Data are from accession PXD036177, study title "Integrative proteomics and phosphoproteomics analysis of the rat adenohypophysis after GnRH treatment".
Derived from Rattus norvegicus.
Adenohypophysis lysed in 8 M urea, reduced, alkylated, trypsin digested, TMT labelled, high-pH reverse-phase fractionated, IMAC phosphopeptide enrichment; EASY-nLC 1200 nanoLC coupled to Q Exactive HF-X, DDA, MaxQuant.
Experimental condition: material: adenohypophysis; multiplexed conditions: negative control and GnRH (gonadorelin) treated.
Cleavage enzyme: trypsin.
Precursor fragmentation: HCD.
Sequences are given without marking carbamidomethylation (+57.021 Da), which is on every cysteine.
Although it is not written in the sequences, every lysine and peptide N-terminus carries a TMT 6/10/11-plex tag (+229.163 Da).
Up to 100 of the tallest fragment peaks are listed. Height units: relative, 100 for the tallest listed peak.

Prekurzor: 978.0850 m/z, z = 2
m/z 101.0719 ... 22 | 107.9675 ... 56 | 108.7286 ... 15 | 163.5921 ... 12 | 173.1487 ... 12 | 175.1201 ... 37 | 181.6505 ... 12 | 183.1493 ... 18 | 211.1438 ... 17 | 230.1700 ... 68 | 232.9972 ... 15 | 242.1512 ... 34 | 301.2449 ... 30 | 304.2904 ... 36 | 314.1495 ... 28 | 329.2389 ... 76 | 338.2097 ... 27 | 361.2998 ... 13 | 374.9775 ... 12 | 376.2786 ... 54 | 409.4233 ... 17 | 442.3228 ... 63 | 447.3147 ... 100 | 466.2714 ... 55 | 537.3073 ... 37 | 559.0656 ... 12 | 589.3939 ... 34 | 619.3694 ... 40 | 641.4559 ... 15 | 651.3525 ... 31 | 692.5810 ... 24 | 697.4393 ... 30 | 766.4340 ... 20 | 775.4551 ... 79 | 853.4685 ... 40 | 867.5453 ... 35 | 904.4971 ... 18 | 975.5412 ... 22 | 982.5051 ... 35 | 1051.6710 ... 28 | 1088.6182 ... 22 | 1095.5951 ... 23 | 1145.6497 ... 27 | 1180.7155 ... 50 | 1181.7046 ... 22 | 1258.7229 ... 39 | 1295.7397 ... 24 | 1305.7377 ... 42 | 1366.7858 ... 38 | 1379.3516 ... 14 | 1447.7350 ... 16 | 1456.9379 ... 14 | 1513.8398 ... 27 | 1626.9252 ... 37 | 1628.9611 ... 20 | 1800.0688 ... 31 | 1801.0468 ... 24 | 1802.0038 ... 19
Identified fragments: y(1) +R at 175.1201 | y(6) at 697.4393 | y(8) +GL at 867.5453 | y(10) +AL at 1051.6710 | y(11) +E at 1180.7155 | y(12) +D at 1295.7397 | y(13) +A at 1366.7858 | y(14) +F at 1513.8398 | y(15) +L at 1626.9252 | b(1) +V at 329.2389 | b(2) +L at 442.3228 | b(3) +F at 589.3939 | b(5) +AD at 775.4551 | b(6) +E at 904.4971 | b(7) +A at 975.5412 | b(8) +L at 1088.6182 | b(9) +G at 1145.6497 | b(10) +L at 1258.7229 | a(1) at 301.2449 | int. ALG at 242.1512 | immonium Q at 101.0719 | tag ion at 230.1700
Candidates, best first:
* VLFADEALGLPLAQLR (near certain)
Chemical formula: C88[13C]4H152N21[15N]O24; Calculated mass: 1954.1454 Da; Intensity explained: 46%; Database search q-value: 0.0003; Neutral mass: 1954.155 Da; Order taken from the database: P11-L15